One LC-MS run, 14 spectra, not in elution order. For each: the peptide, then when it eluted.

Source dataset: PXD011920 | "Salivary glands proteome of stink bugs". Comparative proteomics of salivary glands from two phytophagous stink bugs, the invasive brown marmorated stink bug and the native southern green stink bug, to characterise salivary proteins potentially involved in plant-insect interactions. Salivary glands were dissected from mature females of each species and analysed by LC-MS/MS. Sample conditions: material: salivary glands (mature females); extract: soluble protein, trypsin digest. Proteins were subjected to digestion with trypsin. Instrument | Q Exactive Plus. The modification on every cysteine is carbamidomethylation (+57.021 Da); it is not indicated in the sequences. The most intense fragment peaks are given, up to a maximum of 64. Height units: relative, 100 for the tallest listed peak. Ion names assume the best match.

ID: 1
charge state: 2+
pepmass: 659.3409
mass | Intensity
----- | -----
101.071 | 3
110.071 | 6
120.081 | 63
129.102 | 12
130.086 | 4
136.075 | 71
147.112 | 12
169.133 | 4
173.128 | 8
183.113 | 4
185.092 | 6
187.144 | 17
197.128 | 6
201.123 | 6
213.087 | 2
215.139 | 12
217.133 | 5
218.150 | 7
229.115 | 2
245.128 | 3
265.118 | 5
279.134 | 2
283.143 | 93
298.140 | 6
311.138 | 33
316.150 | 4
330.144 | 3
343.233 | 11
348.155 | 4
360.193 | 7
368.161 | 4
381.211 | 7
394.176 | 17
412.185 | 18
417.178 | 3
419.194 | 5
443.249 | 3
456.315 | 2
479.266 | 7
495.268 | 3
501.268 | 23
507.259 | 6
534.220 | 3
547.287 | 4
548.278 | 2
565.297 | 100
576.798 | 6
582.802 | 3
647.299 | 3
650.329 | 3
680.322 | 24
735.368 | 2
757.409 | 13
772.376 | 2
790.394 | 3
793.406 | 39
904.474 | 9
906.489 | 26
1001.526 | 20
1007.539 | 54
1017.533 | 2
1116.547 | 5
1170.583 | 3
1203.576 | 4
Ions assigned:
| m/z | ion |
|---|---|
| 120.081 | immonium F |
| 129.102 | y1-H2O |
| 130.086 | y1-NH3 |
| 136.075 | immonium Y |
| 147.112 | y1 |
| 185.092 | internal PS |
| 187.144 | internal TL-CO |
| 197.128 | internal TL-H2O |
| 201.123 | y2-NH3 |
| 213.087 | internal DP |
| 215.139 | internal TL |
| 218.150 | y2 |
| 229.115 | internal LD |
| 265.118 | internal YT |
| 283.143 | a2 |
| 311.138 | b2 |
| 330.144 | internal PSY-H2O |
| 348.155 | internal PSY |
| 381.211 | y3 |
| 394.176 | b3-H2O |
| 412.185 | b3 |
| 419.194 | internal PSYA |
| 443.249 | internal TLLD |
| 495.268 | y9-H2O^2 |
| 507.259 | b4-H2O |
| 547.287 | y5-H2O |
| 565.297 | y5 |
| 576.798 | y10-H2O^2 |
| 650.329 | parent-H2O^2 |
| 680.322 | y6 |
| 735.368 | b6-H2O |
| 793.406 | y7 |
| 906.489 | y8 |
| 1007.539 | y9 |
Proposed peptide: FYTLLDPSYAK
Reliability: high, 99%
Looks chimeric with: LSDPFGDELPVK [z=2] - b3 316.150, y3 343.233, y4 456.315, y7 757.409, y8 904.474, y9 1001.526, y10 1116.547
RT (min): 40.7

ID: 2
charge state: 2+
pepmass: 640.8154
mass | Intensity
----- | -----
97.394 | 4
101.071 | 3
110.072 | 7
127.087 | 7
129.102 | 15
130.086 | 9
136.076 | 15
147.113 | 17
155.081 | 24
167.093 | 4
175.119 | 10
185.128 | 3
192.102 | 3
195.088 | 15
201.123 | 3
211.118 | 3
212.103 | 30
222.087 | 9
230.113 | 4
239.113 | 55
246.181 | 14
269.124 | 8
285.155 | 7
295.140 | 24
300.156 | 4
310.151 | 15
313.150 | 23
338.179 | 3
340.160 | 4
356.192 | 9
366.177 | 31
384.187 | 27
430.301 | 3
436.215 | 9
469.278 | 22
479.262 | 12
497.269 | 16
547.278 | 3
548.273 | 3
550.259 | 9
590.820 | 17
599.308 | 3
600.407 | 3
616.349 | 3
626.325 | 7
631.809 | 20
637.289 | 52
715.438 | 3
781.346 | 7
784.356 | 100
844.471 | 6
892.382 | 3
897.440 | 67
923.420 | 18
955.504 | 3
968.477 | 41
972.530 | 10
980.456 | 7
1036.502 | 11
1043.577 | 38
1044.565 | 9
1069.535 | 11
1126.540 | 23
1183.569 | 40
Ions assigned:
| m/z | ion |
|---|---|
| 127.087 | a2 |
| 155.081 | b2 |
| 175.119 | y1 |
| 185.128 | internal AL |
| 212.103 | b3 |
| 230.113 | internal GTA |
| 285.155 | a4 |
| 295.140 | b4-H2O |
| 313.150 | b4 |
| 356.192 | a5 |
| 366.177 | b5-H2O |
| 384.187 | b5 |
| 436.215 | y4 |
| 469.278 | a6 |
| 479.262 | b6-H2O |
| 497.269 | b6 |
| 550.259 | y5 |
| 626.325 | b7-H2O |
| 631.809 | parent-H2O^2 |
| 637.289 | y6 |
| 784.356 | y7 |
| 897.440 | y8 |
| 968.477 | y9 |
| 1069.535 | y10 |
| 1126.540 | y11 |
| 1183.569 | y12 |
Proposed peptide: PGGTALFSNSSSR
Reliability: high, 99%
RT (min): 21.9

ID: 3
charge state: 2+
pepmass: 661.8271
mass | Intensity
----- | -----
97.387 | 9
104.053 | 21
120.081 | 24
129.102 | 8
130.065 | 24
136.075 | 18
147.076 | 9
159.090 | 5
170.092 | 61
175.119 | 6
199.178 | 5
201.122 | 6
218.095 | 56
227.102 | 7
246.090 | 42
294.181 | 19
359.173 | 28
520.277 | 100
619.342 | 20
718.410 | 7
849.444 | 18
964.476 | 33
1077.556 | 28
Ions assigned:
| m/z | ion |
|---|---|
| 104.053 | immonium M |
| 120.081 | immonium F |
| 129.102 | y1-H2O |
| 218.095 | a2 |
| 227.102 | internal PE |
| 246.090 | b2 |
| 294.181 | y2 |
| 359.173 | b3 |
| 520.277 | y4 |
| 619.342 | y5 |
| 718.410 | y6 |
| 849.444 | y7 |
| 964.476 | y8 |
| 1077.556 | y9 |
Proposed peptide: NMLDMVVPEFK
Reliability: high, 99%
RT (min): 50.5

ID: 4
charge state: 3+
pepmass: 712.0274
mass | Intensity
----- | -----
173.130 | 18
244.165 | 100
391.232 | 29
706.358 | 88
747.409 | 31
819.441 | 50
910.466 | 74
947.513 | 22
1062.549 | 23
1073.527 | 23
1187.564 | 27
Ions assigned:
| m/z | ion |
|---|---|
| 244.165 | y2 |
| 391.232 | y3 |
| 706.358 | b6 |
| 747.409 | y6 |
| 819.441 | b7 |
| 910.466 | y7 |
| 1073.527 | y8 |
| 1187.564 | y9 |
Proposed peptide: KGMIFEIQNYYENIFPK
Reliability: high, 99%
RT (min): 55.0

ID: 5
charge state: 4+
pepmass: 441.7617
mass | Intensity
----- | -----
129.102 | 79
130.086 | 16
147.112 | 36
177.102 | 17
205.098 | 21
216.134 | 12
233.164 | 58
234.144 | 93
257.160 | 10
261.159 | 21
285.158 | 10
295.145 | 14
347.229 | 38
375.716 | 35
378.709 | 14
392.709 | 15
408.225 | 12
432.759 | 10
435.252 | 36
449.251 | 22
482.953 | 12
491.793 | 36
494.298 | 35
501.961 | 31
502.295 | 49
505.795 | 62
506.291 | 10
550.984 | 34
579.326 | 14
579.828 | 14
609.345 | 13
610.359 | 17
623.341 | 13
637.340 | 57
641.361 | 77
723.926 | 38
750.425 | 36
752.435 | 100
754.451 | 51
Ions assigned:
| m/z | ion |
|---|---|
| 129.102 | y1-H2O |
| 130.086 | y1-NH3 |
| 147.112 | y1 |
| 177.102 | internal FG-CO |
| 205.098 | internal FG |
| 216.134 | y2-H2O |
| 233.164 | a2 |
| 234.144 | y2 |
| 261.159 | b2 |
| 285.158 | internal GGGI |
| 295.145 | internal FF |
| 347.229 | y3 |
| 408.225 | internal LFF |
| 449.251 | b9^2 |
| 482.953 | y13^3 |
| 494.298 | y4 |
| 501.961 | y14^3 |
| 502.295 | y14^3 iso1 |
| 505.795 | b10^2 |
| 550.984 | y15^3 |
| 610.359 | y10^2 |
| 641.361 | y5 |
| 723.926 | y13^2 |
| 752.435 | y14^2 |
| 754.451 | y6 |
Proposed peptide: IFGGGIKSHLLFFLSK
Reliability: high, 99%
RT (min): 49.1

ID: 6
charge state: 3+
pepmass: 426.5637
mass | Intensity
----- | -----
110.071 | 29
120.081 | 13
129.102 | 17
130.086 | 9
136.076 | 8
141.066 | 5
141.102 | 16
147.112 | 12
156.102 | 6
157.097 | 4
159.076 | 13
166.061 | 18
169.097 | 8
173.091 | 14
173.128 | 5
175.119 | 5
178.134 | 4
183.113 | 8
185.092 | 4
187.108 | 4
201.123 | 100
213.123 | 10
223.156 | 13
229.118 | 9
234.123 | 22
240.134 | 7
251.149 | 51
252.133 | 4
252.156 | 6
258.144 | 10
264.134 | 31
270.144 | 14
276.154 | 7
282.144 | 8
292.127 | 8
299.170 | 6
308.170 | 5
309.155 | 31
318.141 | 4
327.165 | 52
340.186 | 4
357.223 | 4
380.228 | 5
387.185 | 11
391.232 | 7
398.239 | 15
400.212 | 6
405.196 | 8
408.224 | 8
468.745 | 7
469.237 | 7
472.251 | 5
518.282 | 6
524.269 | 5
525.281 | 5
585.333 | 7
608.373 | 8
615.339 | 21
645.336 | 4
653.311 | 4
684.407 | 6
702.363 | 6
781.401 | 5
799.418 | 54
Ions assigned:
| m/z | ion |
|---|---|
| 110.071 | immonium H |
| 129.102 | y1-H2O |
| 130.086 | y1-NH3 |
| 147.112 | y1 |
| 201.123 | a2 |
| 229.118 | b2 |
| 240.134 | b4^2 |
| 258.144 | y2-H2O |
| 264.134 | internal PSP-H2O |
| 276.154 | y2 |
| 282.144 | internal PSP |
| 308.170 | y5^2 |
| 340.186 | internal PIE |
| 387.185 | y3-H2O |
| 400.212 | y7^2 |
| 405.196 | y3 |
| 468.745 | y8^2 |
| 518.282 | y4 |
| 524.269 | internal PSPIE |
| 525.281 | y9^2 |
| 615.339 | y5 |
| 645.336 | b6-H2O |
| 653.311 | internal PSPIEE |
| 702.363 | y6 |
| 781.401 | y7-H2O |
| 799.418 | y7 |
Proposed peptide: DLLHPSPIEEK
Reliability: high, 99%
RT (min): 27.1

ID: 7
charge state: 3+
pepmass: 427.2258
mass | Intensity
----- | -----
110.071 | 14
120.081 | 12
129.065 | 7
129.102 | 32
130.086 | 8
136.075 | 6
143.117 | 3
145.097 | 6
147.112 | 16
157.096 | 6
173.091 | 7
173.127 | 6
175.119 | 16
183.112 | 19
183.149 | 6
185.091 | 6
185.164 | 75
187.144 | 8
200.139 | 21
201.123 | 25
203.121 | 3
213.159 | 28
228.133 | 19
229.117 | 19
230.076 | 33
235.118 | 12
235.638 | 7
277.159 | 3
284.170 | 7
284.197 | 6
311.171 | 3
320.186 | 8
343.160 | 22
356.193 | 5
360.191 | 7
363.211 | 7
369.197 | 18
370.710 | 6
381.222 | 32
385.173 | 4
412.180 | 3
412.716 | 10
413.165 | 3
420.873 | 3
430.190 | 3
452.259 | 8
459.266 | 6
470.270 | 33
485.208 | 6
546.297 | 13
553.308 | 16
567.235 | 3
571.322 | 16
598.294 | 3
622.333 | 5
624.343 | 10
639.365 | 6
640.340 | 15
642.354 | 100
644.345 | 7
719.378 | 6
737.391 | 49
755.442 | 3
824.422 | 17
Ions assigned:
| m/z | ion |
|---|---|
| 110.071 | immonium H |
| 129.102 | y1-H2O |
| 130.086 | y1-NH3 |
| 147.112 | y1 |
| 201.123 | a2 |
| 229.117 | b2 |
| 277.159 | y5^2 |
| 284.170 | y2 |
| 343.160 | b3 |
| 360.191 | y7-H2O^2 |
| 363.211 | y3-H2O |
| 369.197 | y7^2 |
| 381.222 | y3 |
| 412.716 | y8^2 |
| 430.190 | internal DNLS |
| 452.259 | y4 |
| 553.308 | y5 |
| 622.333 | y6-H2O |
| 719.378 | y7-H2O |
| 737.391 | y7 |
| 824.422 | y8 |
Proposed peptide: LDNLSPSTAPHK
Reliability: high, 99%
RT (min): 15.8

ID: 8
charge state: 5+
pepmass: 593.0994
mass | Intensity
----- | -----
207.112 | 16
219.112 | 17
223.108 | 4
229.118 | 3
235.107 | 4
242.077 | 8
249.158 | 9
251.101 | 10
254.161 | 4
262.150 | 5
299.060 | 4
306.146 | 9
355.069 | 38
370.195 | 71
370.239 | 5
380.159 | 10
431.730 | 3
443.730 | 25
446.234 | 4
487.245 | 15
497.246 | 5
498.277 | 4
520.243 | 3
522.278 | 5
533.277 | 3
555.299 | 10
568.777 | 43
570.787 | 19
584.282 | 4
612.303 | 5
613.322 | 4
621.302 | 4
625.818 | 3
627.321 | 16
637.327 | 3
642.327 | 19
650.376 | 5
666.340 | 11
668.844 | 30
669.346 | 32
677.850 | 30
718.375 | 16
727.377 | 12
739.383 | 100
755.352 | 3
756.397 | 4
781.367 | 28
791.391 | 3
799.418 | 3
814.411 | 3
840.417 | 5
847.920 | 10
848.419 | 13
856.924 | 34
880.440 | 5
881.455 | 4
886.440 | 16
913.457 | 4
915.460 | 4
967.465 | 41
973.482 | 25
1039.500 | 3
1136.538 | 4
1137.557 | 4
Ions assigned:
| m/z | ion |
|---|---|
| 207.112 | internal SF-CO |
| 223.108 | internal YS-CO |
| 229.118 | internal DI |
| 235.107 | internal SF |
| 251.101 | internal YS |
| 254.161 | b2 |
| 262.150 | y2 |
| 370.195 | y7^2 |
| 431.730 | b8^2 |
| 443.730 | y8^2 |
| 487.245 | y9^2 |
| 497.246 | b9^2 |
| 498.277 | y4 |
| 522.278 | b5 |
| 533.277 | b15^3 |
| 555.299 | y5 |
| 568.777 | y10^2 |
| 570.787 | b10^2 |
| 627.321 | b11^2 |
| 642.327 | y6 |
| 650.376 | b6 |
| 668.844 | b12-H2O^2 |
| 669.346 | b12-H2O^2 iso1 |
| 677.850 | b12^2 |
| 718.375 | b13-H2O^2 |
| 727.377 | b13^2 |
| 739.383 | y7 |
| 799.418 | b15^2 |
| 847.920 | b16-H2O^2 |
| 848.419 | b16-NH3^2 |
| 856.924 | b16^2 |
| 886.440 | y8 |
| 913.457 | b17^2 |
| 973.482 | y9 |
| 1136.538 | y10 |
Proposed peptide: RPPGNKPDMFLTVGSDIYSFPSGHVSR
Reliability: high, 99%
RT (min): 41.6

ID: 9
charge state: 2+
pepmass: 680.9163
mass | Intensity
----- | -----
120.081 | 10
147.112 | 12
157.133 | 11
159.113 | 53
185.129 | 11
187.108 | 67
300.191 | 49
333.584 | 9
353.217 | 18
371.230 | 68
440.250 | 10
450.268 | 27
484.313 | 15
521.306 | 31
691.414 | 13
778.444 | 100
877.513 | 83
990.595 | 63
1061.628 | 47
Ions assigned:
| m/z | ion |
|---|---|
| 120.081 | immonium F |
| 147.112 | y1 |
| 157.133 | internal LA-CO |
| 159.113 | a2 |
| 185.129 | internal LA |
| 187.108 | b2 |
| 300.191 | b3 |
| 353.217 | b4-H2O |
| 371.230 | b4 |
| 450.268 | y4 |
| 484.313 | b5 |
| 521.306 | y5 |
| 691.414 | y7 |
| 778.444 | y8 |
| 877.513 | y9 |
| 990.595 | y10 |
| 1061.628 | y11 |
Proposed peptide: SVLALVSAVAGFVK
Reliability: high, 99%
RT (min): 65.2

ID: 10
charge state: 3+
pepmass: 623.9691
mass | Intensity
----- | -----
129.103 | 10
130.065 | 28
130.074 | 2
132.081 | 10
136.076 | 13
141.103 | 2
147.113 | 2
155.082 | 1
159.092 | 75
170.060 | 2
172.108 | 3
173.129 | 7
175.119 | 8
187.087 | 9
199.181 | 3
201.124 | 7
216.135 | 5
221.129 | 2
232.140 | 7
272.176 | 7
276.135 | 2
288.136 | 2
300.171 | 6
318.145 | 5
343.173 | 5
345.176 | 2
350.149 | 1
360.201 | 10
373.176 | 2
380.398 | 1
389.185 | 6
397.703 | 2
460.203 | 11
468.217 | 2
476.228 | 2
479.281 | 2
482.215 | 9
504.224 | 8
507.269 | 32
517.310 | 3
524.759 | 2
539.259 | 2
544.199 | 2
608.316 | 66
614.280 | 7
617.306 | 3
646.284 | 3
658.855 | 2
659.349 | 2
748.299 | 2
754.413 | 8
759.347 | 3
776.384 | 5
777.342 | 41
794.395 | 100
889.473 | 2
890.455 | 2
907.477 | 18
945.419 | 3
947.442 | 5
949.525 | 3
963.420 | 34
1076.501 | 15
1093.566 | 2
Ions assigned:
| m/z | ion |
|---|---|
| 136.076 | immonium Y |
| 155.082 | internal PG |
| 159.092 | immonium W |
| 175.119 | y1 |
| 216.135 | b2 |
| 232.140 | y2 |
| 272.176 | internal WI-CO |
| 276.135 | internal FQ |
| 288.136 | internal WT |
| 300.171 | internal WI |
| 318.145 | internal PGY |
| 343.173 | y3-NH3 |
| 345.176 | b3 |
| 350.149 | internal YW |
| 360.201 | y3 |
| 389.185 | y6-NH3^2 |
| 397.703 | y6^2 |
| 460.203 | b4 |
| 482.215 | b8^2 |
| 504.224 | internal PGYW |
| 507.269 | y4 |
| 608.316 | y5 |
| 614.280 | b6 |
| 617.306 | internal PGYWI |
| 776.384 | y6-H2O |
| 777.342 | b7 |
| 794.395 | y6 |
| 889.473 | y7-H2O |
| 890.455 | y7-NH3 |
| 907.477 | y7 |
| 945.419 | b8-H2O |
| 963.420 | b8 |
| 1076.501 | b9 |
| 1093.566 | y8 |
Proposed peptide: SKEDPGYWIWTFQGR
Reliability: high, 99%
RT (min): 47.4

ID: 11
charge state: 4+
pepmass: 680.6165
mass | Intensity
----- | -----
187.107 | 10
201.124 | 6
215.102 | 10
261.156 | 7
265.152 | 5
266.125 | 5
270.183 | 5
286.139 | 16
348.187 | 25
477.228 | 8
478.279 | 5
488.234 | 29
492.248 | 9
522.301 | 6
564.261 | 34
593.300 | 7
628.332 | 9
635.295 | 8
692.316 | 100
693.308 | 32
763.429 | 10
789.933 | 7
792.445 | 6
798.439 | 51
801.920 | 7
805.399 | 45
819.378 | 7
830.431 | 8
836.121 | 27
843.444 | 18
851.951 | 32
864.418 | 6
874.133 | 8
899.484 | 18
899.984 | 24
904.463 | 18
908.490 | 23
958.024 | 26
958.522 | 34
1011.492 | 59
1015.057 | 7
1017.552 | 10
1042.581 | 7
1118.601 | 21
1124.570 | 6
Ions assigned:
| m/z | ion |
|---|---|
| 187.107 | a2 |
| 215.102 | b2 |
| 261.156 | y2 |
| 266.125 | internal GAH |
| 270.183 | internal AVV |
| 286.139 | internal DLG |
| 348.187 | y3 |
| 477.228 | y4 |
| 564.261 | y5 |
| 593.300 | b6 |
| 628.332 | y12^2 |
| 635.295 | y6 |
| 692.316 | y7 |
| 789.933 | y16-NH3^2 |
| 798.439 | y16^2 |
| 805.399 | y8 |
| 851.951 | b17^2 |
| 864.418 | b9 |
| 874.133 | y26^3 |
| 899.484 | b18-H2O^2 |
| 899.984 | b18-H2O^2 iso1 |
| 904.463 | y9 |
| 908.490 | b18^2 |
| 958.024 | b19^2 |
| 958.522 | b19^2 iso1 |
| 1011.492 | b10 |
| 1017.552 | y10 |
| 1118.601 | y11 |
| 1124.570 | b11 |
Proposed peptide: VDLGAHVDGFIAVVAHTIVLGASESNK
Reliability: high, 99%
RT (min): 64.8

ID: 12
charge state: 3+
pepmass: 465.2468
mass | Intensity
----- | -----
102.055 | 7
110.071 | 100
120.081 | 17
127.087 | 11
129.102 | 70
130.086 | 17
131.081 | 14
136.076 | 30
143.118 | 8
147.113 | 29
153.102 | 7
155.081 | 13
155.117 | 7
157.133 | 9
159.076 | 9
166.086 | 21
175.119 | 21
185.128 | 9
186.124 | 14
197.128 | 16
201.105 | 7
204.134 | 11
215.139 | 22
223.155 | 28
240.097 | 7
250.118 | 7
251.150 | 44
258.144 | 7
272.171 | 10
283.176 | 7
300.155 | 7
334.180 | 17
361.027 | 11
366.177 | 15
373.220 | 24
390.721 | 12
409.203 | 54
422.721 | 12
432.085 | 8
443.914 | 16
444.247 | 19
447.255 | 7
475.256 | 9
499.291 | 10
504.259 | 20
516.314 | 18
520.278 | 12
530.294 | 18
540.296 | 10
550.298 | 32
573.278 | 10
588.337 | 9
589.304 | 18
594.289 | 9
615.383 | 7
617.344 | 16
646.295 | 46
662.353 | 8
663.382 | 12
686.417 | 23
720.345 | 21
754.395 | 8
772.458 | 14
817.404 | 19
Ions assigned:
| m/z | ion |
|---|---|
| 110.071 | immonium H |
| 129.102 | y1-H2O |
| 130.086 | y1-NH3 |
| 147.113 | y1 |
| 166.086 | y3-NH3^2 |
| 223.155 | a2 |
| 251.150 | b2 |
| 300.155 | internal ALD |
| 334.180 | y6-CH4SO^2 |
| 366.177 | y6^2 |
| 390.721 | y7-CH4SO^2 |
| 422.721 | y7^2 |
| 443.914 | parent-CH4SO^3 |
| 444.247 | parent-CH4SO^3 iso1 |
| 447.255 | y4 |
| 530.294 | y5-CH4SO |
| 550.298 | b5 |
| 594.289 | y5 |
| 663.382 | b6 |
Proposed peptide: HLALDIHM(+15.99)VNSK
Reliability: high, 99%
RT (min): 21.4

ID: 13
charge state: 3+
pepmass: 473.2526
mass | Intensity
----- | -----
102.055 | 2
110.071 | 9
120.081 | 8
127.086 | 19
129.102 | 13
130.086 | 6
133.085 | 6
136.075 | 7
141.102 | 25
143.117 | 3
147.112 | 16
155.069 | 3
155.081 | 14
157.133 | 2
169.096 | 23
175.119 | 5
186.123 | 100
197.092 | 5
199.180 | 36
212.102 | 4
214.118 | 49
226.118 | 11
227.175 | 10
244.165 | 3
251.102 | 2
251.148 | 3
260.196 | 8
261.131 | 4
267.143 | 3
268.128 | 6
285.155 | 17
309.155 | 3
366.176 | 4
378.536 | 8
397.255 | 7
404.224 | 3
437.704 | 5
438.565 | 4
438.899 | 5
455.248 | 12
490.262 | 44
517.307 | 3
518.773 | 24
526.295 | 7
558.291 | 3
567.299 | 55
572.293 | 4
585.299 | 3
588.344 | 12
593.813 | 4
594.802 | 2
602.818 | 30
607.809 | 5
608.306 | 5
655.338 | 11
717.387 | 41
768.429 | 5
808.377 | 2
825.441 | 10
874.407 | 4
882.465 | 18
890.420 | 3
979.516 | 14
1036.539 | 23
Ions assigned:
| m/z | ion |
|---|---|
| 102.055 | immonium E |
| 110.071 | immonium H |
| 127.086 | internal PG-CO |
| 129.102 | y1-H2O |
| 130.086 | y1-NH3 |
| 141.102 | internal AP-CO |
| 147.112 | y1 |
| 155.081 | internal PG |
| 169.096 | internal AP |
| 186.123 | a2 |
| 197.092 | b2-NH3 |
| 212.102 | internal GPG |
| 214.118 | b2 |
| 226.118 | internal APG |
| 251.148 | internal HL |
| 260.196 | y2 |
| 267.143 | b3-H2O |
| 268.128 | b3-NH3 |
| 285.155 | b3 |
| 309.155 | internal PGPG |
| 366.176 | internal PGPGG |
| 378.536 | y11^3 |
| 397.255 | y3 |
| 404.224 | y7-H2O^2 |
| 490.262 | y9^2 |
| 518.773 | y10^2 |
| 526.295 | y4 |
| 558.291 | y11-H2O^2 |
| 567.299 | y11^2 |
| 593.813 | y12-H2O^2 |
| 602.818 | y12^2 |
| 655.338 | y5 |
| 768.429 | y6 |
| 825.441 | y7 |
| 882.465 | y8 |
| 979.516 | y9 |
| 1036.539 | y10 |
Proposed peptide: NVAPGPGGLEEHLK
Reliability: high, 99%
RT (min): 23.5

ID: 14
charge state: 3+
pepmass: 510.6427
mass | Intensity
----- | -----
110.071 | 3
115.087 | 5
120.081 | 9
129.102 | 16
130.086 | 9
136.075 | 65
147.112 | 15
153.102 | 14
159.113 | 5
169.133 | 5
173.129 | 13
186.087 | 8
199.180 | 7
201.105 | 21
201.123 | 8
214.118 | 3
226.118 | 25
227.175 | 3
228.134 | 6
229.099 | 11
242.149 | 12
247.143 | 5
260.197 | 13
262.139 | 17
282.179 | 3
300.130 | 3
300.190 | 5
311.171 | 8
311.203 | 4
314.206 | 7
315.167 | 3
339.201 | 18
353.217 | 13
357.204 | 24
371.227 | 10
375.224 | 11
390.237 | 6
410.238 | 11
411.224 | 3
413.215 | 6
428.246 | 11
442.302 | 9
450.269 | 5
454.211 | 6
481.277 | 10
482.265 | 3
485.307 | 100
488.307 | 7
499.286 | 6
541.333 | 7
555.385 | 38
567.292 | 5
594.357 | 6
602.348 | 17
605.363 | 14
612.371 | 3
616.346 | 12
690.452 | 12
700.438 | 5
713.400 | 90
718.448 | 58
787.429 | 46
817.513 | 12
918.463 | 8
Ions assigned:
| m/z | ion |
|---|---|
| 129.102 | y1-H2O |
| 130.086 | y1-NH3 |
| 136.075 | immonium Y |
| 147.112 | y1 |
| 173.129 | internal SI-CO |
| 199.180 | internal II-CO |
| 201.105 | internal PM-CO |
| 201.123 | internal SI |
| 226.118 | internal PQ |
| 227.175 | internal II |
| 229.099 | internal PM |
| 242.149 | internal QL |
| 260.197 | y2 |
| 314.206 | internal SII |
| 339.201 | internal PQL |
| 357.204 | y6^2 |
| 371.227 | y3-NH3 |
| 390.237 | internal IIY |
| 442.302 | b4 |
| 454.211 | internal PMPQ |
| 485.307 | y4 |
| 555.385 | b5 |
| 567.292 | internal PMPQL |
| 616.346 | y5 |
| 690.452 | a6 |
| 700.438 | b6-H2O |
| 713.400 | y6 |
| 718.448 | b6 |
| 817.513 | b7 |
Proposed peptide: KSIIIYVPMPQLK
Reliability: high, 99%
RT (min): 44.6